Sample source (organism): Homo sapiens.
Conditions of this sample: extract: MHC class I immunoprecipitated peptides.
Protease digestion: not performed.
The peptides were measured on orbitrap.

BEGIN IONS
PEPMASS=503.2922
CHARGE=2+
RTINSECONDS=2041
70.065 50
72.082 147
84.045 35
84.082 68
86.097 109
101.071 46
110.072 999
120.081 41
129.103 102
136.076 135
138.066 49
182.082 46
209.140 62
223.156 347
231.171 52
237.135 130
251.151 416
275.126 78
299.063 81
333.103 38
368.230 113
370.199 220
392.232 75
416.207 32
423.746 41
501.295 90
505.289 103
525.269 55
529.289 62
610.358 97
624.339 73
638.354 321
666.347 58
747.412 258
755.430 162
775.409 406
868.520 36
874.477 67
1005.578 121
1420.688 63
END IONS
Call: HLHIHHVI - 99%
Mods: none | Monoisotopic mass: 1004.5668 Da | Precursor error: +3.0 ppm | Share of listed intensity explained: 80% | Bonds covered: 6 of 7 | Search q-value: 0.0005 | Precursor neutral mass: 1004.570 Da
Fragment ions: 110.072 = imm. H; 251.151 = b2; 775.409 = b6; 223.156 = a2; 638.354 = b5; 747.412 = a6; 370.199 = b3-H2O; 755.430 = y6; 72.082 = imm. V; 237.135 = int HV; 1005.578 = precursor; 368.230 = y3; 86.097 = imm. L/I; 505.289 = y4; 610.358 = a5; 501.295 = b4; 275.126 = int HH; 874.477 = b7; 209.140 = int HV-CO; 525.269 = int HIHH; 231.171 = y2; 868.520 = y7